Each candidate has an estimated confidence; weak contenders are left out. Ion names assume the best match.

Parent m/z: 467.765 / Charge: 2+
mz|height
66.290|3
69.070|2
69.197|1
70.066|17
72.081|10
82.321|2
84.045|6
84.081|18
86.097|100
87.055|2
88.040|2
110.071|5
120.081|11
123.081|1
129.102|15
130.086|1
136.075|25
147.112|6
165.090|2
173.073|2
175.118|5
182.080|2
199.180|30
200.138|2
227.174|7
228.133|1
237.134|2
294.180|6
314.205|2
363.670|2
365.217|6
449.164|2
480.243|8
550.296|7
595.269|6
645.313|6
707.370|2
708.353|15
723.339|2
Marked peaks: 147.112 (y1 +K); 294.180 (y2 +F); 365.217 (y3 +A); 480.243 (y4 +N(+0.98)); 595.269 (y5 +D); 708.353 (y6 +I); 227.174 (b2 +II); 129.102 (y1-H2O); 130.086 (y1-NH3); 199.180 (a2); 449.164 (int. DN(+0.98)AF); 84.081 (immonium K-NH3); 86.097 (immonium L/I); 88.040 (immonium D); 120.081 (immonium F)
Likeliest peptide: IIIDN(+0.98)AFK (99%)
Formula: C44H71N9O13 | Calculated mass: 933.5171 Da | Backbone bonds with an ion: 6 of 7 | Source protein: Glutamate synthase [NADH] (GLT1, Q12680) | Measured neutral mass: 933.515 Da | Stretches of unproven order: none

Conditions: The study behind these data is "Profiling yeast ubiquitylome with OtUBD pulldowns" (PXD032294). Source organism: Saccharomyces cerevisiae. Sample details: material: whole cell lysate, affinity pulldown eluate; medium: YPD; time: mid-exponential phase. Proteins were proteolysed with trypsin. Mass spectrometer used: Q Exactive.